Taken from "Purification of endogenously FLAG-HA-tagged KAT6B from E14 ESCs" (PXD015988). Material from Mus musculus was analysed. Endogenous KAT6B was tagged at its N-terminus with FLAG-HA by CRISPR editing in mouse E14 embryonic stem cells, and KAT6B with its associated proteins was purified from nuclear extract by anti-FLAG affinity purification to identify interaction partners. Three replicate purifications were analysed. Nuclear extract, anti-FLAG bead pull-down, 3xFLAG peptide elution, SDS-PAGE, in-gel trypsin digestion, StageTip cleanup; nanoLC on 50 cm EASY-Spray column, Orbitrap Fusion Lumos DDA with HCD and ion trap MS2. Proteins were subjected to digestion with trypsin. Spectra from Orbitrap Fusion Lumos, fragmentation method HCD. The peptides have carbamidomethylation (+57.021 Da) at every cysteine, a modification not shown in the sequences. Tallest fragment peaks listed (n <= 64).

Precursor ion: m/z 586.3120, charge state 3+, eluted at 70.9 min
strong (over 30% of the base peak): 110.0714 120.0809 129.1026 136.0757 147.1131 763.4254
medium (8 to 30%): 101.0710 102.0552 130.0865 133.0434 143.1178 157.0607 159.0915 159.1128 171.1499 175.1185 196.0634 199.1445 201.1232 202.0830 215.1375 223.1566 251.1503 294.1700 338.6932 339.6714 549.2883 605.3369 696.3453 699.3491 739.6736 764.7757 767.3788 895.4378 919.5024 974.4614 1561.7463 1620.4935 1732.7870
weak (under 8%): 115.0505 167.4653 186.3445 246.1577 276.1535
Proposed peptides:
1. HIVVSCAAGVTISSVEK (prob. 0.99)
Elemental formula: C75H129N21O25S
Share of listed intensity explained: 46%
Organism: Mus musculus
Precursor neutral mass: 1755.914 Da
Fragment matches: immonium E 102.06 | immonium H 110.07 | y1-H2O 129.10 | y1-NH3 130.09 | immonium C(cam) 133.04 | y1 147.11 | a2 223.16 | b2 251.15 | y2 276.15 | b6-H2O++ 339.67 | y5 549.29 | b6 696.35 | y7 763.43 | b7 767.38 | b9 895.44 | y9 919.50